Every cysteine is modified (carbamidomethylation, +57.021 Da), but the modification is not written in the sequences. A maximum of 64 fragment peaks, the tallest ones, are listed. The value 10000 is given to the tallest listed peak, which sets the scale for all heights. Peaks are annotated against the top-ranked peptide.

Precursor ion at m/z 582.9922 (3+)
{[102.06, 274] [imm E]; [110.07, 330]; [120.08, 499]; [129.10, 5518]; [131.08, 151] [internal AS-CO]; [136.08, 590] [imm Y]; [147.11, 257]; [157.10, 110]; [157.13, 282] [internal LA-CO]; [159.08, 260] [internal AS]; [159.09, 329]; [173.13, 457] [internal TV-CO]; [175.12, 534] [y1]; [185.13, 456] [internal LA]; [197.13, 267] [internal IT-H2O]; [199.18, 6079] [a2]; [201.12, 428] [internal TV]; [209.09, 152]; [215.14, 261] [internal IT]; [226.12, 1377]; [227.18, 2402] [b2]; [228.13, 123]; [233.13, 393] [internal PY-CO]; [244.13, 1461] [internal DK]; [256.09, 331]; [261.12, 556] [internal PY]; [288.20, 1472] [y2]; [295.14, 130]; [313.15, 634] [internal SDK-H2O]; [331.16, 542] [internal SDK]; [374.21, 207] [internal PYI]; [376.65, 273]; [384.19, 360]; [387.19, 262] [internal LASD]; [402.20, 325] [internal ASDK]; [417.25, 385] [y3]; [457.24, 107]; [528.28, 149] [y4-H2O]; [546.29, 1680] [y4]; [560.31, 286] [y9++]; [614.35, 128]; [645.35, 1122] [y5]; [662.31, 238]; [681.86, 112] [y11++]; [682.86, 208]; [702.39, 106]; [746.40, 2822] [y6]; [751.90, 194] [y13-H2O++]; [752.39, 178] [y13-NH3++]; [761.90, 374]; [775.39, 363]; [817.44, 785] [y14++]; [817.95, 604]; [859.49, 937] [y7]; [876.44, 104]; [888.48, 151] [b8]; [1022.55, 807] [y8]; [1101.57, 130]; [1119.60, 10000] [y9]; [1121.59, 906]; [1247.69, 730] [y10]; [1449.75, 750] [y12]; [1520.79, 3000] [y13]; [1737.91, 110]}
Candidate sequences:
- ILASDKPYITVEELR 0.99
Modified residues: none | Formula: C79H131N19O25 | Precursor mass error: -0.9 ppm | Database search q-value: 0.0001 | Order not fixed by the main ion series: none

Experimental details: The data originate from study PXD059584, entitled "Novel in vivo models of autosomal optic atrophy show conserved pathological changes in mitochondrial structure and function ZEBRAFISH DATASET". The sample analysed here came from Danio rerio. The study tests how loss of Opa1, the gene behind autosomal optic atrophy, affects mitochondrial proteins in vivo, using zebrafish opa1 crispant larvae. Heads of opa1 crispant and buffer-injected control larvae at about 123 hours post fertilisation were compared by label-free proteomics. Sample details: material: larval heads. The protease here was trypsin. Analysis was carried out on Q Exactive. Charge deconvolution was applied to those fragments whose charge was readable.